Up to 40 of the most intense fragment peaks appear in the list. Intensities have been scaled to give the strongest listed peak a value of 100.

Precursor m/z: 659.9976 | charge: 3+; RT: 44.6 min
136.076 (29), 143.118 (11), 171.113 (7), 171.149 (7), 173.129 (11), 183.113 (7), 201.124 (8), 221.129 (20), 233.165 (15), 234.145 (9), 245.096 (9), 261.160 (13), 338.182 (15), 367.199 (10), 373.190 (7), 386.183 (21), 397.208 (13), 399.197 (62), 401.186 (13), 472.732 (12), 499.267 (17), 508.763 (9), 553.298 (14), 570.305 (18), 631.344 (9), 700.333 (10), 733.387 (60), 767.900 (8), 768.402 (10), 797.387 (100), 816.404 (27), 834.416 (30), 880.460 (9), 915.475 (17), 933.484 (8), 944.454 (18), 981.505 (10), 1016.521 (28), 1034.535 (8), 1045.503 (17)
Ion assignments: [(234.145, "y2 +SK"), (397.208, "y3 +Y"), (553.298, "y5 +GV"), (700.333, "y6 +M(ox)"), (797.387, "y7 +P"), (399.197, "y7++"), (944.454, "y8 +F"), (472.732, "y8++"), (1045.503, "y9 +T"), (386.183, "b3 +FTH"), (499.267, "b4 +I"), (570.305, "b5 +A"), (834.416, "b7 +YT"), (933.484, "b8 +V"), (1034.535, "b9 +T"), (733.387, "y7-CH4SO"), (367.199, "y7-CH4SO++"), (880.460, "y8-CH4SO"), (981.505, "y9-CH4SO"), (816.404, "b7-H2O"), (915.475, "b8-H2O"), (1016.521, "b9-H2O"), (508.763, "b9-H2O++"), (221.129, "a2"), (173.129, "TV-CO internal"), (183.113, "TV-H2O internal"), (201.124, "TV internal"), (245.096, "PM(ox) internal"), (401.186, "PM(ox)GV internal"), (136.076, "Y immonium")]
Peptide candidates: {"FTHIAYTVTFPM(ox)GVYSK": 0.99}
PTMs: oxidation on M12 | Mass error: +0.2 ppm | Explained intensity: 86% | Backbone bonds with an ion: 11 of 16 | Precursor neutral mass: 1976.971 Da | Order taken from the database: F1-H3, Y6-T7, G13-V14, S16-K17

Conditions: This sample is of Cupriavidus necator H16 origin. The study asks how the chemolithoautotroph Cupriavidus necator H16 allocates its proteome across growth conditions. Cells were grown in chemostats limited by fructose, formate, succinate or ammonium, with the dilution (growth) rate raised stepwise from 0.05 to 0.25 per hour. Steady-state proteomes were quantified label-free and used to constrain a resource balance analysis model. Bead-beating lysis in urea/TEAB, DTT reduction, chloroacetamide alkylation, Lys-C and trypsin digestion, SPE cleanup; nanoLC C18 (50 cm) 90 min gradient on Q Exactive HF, data-dependent top-8 acquisition, label-free. Experimental condition: strain: H16 (DSM 428); genome: GCA_000009285.2; material: whole cells; setting: chemostat steady state; medium: minimal medium, ammonium limitation (fructose carbon source); dilution rate: 0.25 per hour. For digestion, trypsin was used. Instrument used: Q Exactive HF. Fragmentation used: HCD.